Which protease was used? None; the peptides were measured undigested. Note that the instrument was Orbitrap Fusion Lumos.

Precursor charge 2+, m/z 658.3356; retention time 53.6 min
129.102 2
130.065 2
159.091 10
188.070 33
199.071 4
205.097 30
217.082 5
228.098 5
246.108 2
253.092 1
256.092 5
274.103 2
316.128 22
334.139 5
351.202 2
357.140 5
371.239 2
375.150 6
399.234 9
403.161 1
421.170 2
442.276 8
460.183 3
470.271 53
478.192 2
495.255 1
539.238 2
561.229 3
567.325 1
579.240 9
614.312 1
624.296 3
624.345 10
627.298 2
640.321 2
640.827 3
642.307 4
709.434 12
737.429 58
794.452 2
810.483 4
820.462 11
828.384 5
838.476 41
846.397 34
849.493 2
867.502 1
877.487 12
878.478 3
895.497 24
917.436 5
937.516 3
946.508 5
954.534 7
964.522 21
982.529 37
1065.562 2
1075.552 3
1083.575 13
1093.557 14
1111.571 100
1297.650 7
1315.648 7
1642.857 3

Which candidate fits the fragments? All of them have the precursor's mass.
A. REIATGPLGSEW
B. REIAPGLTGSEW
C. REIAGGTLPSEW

B
Count of matched b and y ions: 12 for A, 16 for B and 10 for C.

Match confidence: 0.99
Identified fragments: 1111.571 b11+, 737.429 b7+, 470.271 b4+, 838.476 b8+, 982.529 b10+, 846.397 y8+, 205.097 y1+, 895.497 b9+, 316.128 y2-H2O+, 964.522 b10-H2O+, 1093.557 b11-H2O+, 1083.575 a11+, 709.434 a7+, 877.487 b9-H2O+, 820.462 b8-H2O+, 624.345 b6+, 159.091 Imm-W, 399.234 b3+, 579.240 y5+, 442.276 a4+, 954.534 a10+, 375.150 int. TGSE, 228.098 int. TGS-H2O, 217.082 int. SE, 917.436 y9+, 256.092 int. GSE-H2O, 828.384 y8-H2O+, 334.139 y2+, 810.483 a8+, 199.071 int. SE-H2O, 878.478 b9-NH3+, 460.183 y4-H2O+, 561.229 y5-H2O+, 371.239 a3+, 274.103 int. GSE, 478.192 y4+, 421.170 y3+, 246.108 int. TGS, 567.325 b5+, 867.502 a9+, 403.161 y3-H2O+